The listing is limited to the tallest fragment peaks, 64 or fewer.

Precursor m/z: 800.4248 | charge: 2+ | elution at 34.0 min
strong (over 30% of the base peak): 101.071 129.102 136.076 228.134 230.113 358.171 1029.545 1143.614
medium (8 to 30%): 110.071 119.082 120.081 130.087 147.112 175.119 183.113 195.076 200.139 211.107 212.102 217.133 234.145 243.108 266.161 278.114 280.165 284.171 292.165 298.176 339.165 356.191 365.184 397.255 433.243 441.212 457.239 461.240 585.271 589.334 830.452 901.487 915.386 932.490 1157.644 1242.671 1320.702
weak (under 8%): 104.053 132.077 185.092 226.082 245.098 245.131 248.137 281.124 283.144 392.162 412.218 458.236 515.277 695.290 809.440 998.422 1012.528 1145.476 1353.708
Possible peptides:
#1 TQQVIEATNAFLHK, probability 99%
Modified residues: none; Elemental formula: C71H114N20O22; Theoretical neutral mass: 1598.8417 Da; Error: -4.1 ppm; Share of listed intensity explained: 40%; Bond coverage: 8 of 13; Measured neutral mass: 1598.835 Da; Residues whose order the peaks leave open: T1-Q2, I5-E6, T8-F11
Fragment matches:
101.071,Imm-Q
110.071,Imm-H
120.081,Imm-F
129.102,y1-H2O
130.087,y1-NH3
147.112,y1
212.102,b2-H2O
230.113,b2
266.161,y2-H2O
284.171,y2
356.191,QQV internal
358.171,b3
397.255,y3
457.239,b4
830.452,y7
901.487,y8
1143.614,y10
1242.671,y11
1353.708,y12-NH3

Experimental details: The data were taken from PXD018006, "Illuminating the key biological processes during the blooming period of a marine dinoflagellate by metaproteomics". The sample was obtained from Prorocentrum donghaiense. Sample details: material: cells (field phytoplankton); setting: coastal sea, dinoflagellate bloom area; extract: tryptic peptides, high-pH reversed-phase fraction. Enzymatic digestion was performed using trypsin. The instrument in this experiment was Q Exactive HF; ions were fragmented by HCD.